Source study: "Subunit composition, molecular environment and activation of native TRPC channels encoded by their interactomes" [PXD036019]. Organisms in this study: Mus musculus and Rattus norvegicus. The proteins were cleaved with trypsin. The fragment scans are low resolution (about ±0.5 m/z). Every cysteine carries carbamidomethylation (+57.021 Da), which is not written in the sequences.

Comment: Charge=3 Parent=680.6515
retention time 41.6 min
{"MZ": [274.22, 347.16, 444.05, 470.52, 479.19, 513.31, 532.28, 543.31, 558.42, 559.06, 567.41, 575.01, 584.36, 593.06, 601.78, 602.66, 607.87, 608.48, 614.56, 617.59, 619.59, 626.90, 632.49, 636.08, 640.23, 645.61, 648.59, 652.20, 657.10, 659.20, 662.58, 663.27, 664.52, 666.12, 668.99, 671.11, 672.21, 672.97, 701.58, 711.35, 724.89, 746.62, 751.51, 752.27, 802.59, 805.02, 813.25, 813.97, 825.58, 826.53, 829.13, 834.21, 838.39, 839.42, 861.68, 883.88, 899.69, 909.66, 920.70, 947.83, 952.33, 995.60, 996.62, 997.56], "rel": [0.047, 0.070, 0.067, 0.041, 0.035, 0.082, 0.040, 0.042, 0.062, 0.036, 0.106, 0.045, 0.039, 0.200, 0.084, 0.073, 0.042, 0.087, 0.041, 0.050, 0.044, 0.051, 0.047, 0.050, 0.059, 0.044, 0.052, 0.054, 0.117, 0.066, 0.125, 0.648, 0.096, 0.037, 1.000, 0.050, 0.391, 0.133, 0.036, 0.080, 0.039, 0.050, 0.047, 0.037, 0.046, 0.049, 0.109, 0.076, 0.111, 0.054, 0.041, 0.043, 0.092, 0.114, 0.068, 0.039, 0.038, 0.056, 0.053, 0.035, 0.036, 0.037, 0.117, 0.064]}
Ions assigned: 751.51 is y(7) | 838.39 is y(8) +S | 996.62 is y(10) +SA | 813.25 is y(17) 2+ | 920.70 is y(19) 2+ +TI | 543.31 is b(5) | 701.58 is b(7) +SA | 601.78 is b(13) 2+ | 825.58 is b(18) 2+ | 593.06 is b(13)-H2O 2+ or y(5) | 997.56 is y(10) isotope
Peptide: LSTIQSANAASSASSADSDEK
Match probability: 0.90
Mods: none
Mass error: +1.8 ppm
Bond coverage: 8 of 20
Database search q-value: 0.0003
Observed mass: 2038.933 Da
Order not fixed by the main ion series: L1-S2, T3-I4, S6-A7, N8-S11, S12-A13, S15-S18, D19-K21